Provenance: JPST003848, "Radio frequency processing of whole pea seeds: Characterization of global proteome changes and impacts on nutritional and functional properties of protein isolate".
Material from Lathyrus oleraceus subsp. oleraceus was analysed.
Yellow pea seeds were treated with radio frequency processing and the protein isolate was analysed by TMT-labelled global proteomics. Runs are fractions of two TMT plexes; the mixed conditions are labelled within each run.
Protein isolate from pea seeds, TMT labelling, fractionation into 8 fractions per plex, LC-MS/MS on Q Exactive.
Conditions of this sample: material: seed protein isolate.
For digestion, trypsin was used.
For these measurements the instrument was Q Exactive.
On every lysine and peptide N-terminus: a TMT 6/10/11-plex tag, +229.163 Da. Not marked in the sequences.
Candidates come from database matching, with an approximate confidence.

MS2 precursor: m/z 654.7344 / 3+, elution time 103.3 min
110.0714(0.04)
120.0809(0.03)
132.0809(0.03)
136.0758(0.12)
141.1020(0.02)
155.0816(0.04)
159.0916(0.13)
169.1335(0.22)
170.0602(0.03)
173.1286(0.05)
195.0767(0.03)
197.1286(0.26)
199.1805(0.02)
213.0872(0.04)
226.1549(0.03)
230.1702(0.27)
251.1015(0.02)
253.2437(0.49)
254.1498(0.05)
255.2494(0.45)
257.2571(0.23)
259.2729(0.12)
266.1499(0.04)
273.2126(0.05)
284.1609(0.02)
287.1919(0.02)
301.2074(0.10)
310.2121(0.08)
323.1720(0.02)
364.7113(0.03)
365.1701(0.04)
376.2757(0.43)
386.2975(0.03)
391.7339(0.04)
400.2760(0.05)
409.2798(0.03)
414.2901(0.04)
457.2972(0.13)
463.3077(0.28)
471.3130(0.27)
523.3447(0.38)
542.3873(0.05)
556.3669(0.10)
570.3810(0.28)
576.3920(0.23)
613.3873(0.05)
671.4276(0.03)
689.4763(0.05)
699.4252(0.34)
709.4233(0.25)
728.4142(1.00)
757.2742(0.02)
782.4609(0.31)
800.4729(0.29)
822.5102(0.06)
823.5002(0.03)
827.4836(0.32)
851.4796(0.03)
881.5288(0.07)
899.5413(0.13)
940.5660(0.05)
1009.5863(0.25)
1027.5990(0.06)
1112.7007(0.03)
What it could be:
1. GLGVGDVISLLWFK, very strong
Elemental formula: C89[13C]8H154N18[15N]2O22 | Calculated mass: 1961.1756 Da | Bond coverage: 13 of 13 | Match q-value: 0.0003 | Neutral mass: 1961.181 Da | Order not shown by the fragments: none
Assigned peaks: 120.08 imm. F; 159.09 imm. W; 230.17 cleaved tag; 287.19 b1; 376.28 y1; 400.28 b2; 457.30 b3; 523.34 y2; 556.37 b4; 613.39 b5; 709.42 y3; 728.41 b6; 822.51 y4; 827.48 b7; 940.57 b8; 1009.59 b9-H2O; 1027.60 b9